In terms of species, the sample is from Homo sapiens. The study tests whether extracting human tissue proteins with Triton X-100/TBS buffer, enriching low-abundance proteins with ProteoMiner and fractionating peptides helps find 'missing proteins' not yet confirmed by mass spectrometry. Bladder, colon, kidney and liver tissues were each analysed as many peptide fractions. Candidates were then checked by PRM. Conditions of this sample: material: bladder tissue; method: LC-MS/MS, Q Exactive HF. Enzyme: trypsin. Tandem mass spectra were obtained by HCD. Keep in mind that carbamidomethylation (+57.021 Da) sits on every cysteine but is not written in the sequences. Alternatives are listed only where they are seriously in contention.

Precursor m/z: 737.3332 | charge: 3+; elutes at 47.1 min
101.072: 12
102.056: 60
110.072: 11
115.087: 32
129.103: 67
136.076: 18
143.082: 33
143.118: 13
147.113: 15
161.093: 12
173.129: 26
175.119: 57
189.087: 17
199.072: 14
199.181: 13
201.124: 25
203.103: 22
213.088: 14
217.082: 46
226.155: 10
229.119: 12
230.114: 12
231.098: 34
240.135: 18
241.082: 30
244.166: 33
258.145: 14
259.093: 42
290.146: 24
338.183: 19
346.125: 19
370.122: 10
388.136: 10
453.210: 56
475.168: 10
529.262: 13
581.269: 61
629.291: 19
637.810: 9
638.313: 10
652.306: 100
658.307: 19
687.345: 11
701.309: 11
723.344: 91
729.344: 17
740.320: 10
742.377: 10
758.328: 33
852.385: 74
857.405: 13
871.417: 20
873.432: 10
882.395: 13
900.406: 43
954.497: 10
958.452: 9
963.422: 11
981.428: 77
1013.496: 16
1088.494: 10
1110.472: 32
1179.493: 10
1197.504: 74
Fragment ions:
y1 175.119
y2 290.146
y3 453.210
y4 581.269
y5 652.306
y6 723.344
y7 852.385
y8 981.428
y9 1110.472
y10 1197.504
b1 143.082
b4 529.262
b5 658.307
b6 729.344
b9 900.406
b10 1013.496
y8-18 963.422
y10-18 1179.493
b9-18 882.395
a1 115.087
int(IS-28) 173.129
int(SE-28) 189.087
int(SE-18) 199.072
int(IS) 201.124
int(SE) 217.082
int(EE-28) 231.098
int(EK-18) 240.135
int(EE-18) 241.082
int(EK) 258.145
int(EE) 259.093
int(SEE) 346.125
int(EEE-18) 370.122
int(EEE) 388.136
int(SEEE) 475.168
immonium Q 101.072
immonium E 102.056
immonium Y 136.076
Ranked matches:
#1 [+43.0058]-VEKEEAGGGISEEEAAQYDR, 99%
Formula: C90H140N26O39; Monoisotopic mass: 2208.9771 Da; Matched intensity: 74%; Protein: SUMO-activating enzyme subunit 1 (SAE1, Q9UBE0); Position in protein: 2-21; Species: Homo sapiens